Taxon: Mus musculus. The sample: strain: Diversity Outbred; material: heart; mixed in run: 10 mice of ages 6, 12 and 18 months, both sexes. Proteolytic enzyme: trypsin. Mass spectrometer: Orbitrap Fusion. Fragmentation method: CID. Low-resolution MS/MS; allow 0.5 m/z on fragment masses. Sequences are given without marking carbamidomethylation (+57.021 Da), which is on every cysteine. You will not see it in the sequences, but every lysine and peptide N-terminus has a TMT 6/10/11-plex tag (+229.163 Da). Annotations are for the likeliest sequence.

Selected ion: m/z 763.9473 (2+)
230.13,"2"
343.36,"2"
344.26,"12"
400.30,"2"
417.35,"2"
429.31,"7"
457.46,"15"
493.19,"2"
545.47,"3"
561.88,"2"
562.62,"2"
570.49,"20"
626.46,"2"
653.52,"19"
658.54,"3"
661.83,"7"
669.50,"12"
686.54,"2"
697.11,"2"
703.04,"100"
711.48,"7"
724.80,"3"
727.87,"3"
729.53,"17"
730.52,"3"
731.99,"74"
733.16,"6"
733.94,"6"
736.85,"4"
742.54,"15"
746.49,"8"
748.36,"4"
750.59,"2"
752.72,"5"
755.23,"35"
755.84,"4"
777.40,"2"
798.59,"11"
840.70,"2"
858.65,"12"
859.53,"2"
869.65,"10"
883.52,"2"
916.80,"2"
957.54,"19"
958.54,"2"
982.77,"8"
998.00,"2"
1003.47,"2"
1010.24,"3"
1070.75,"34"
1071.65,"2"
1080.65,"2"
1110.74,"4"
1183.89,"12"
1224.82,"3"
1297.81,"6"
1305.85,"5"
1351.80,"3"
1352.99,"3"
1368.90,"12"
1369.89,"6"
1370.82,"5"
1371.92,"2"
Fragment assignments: 417.35: y(3) +NQR; 545.47: y(4) +Q; 658.54: y(5) +L; 729.53: y(6) +A; 858.65: y(7) +E; 957.54: y(8) +V; 1070.75: y(9) +I; 1183.89: y(10) +I; 344.26: b(1) +N; 457.46: b(2) +I; 570.49: b(3) +I; 669.50: b(4) +V; 798.59: b(5) +E; 869.65: b(6) +A; 982.77: b(7) +L; 1110.74: b(8) +Q; 1224.82: b(9) +N; 1352.99: b(10) +Q; 400.30: y(3)-NH3; 711.48: y(6)-H2O; 840.70: y(7)-H2O; 755.23: precursor-H2O++; 730.52: y(6) iso1; 859.53: y(7) iso1; 958.54: y(8) iso1; 1071.65: y(9) iso1
Peptide call: NIIVEALQNQR [0.99]
PTMs: only the fixed ones; Molecular formula: C63[13C]4H116N19[15N]O20; Matched intensity: 43%; Source protein: Fibronectin (Fn1, P11276); Taxon: Mus musculus; Order taken from the database: none